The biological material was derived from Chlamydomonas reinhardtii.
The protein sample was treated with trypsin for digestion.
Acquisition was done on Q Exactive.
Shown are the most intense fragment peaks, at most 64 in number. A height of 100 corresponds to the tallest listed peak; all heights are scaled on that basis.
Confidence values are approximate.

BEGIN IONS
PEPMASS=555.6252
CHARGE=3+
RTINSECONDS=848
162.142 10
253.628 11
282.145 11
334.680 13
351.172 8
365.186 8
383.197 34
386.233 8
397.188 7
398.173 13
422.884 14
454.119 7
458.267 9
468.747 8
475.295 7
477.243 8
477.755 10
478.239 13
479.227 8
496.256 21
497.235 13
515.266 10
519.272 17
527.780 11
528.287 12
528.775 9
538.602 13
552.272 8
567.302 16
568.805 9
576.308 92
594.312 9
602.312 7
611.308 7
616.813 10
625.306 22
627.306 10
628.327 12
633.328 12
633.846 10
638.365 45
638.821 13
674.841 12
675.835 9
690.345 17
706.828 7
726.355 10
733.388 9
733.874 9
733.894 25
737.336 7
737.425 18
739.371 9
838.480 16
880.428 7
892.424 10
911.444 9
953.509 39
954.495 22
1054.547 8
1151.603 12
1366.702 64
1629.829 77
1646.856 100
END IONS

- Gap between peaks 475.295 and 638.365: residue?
  Spacing 163.070 -> tyrosine (Y), residue mass 163.063.

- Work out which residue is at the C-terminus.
  The residue is arginine (R).

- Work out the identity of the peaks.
  475.295 y4; 638.365 y5 +Y; 737.425 y6 +V; 838.480 y7 +T; 953.509 y8 +N(deam); 1054.547 y9 +T; 527.780 y9^2+; 1151.603 y10 +P; 576.308 y10^2+; 633.328 y11^2+ +N; 1366.702 y12 +T; 733.388 y13^2+ +V; 611.308 b6; 458.267 y4-17; 468.747 y8-17^2+; 519.272 y9-17^2+; 567.302 y10-18^2+; 674.841 y12-18^2+; 282.145 b3-17; 383.197 b4-17; 496.256 b5-18; 497.235 b5-17

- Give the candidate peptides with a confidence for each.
    QAVTNPTN(deam)TVYATKR - high

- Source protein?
  Uncharacterized protein (CHLRE_09g393200v5, A0A2K3DDD4), residues 95 to 109.

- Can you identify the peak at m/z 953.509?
  The signal at m/z 953.509 corresponds to y8, namely the last 8 residues (NTVYATKR), charge 1+.

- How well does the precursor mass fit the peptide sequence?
  The calculated m/z equals 555.6249; accordingly, the error equals +0.5 ppm.

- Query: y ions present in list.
  y4, y5, y6, y7, y8, y9, y10, y11, y12 and y13.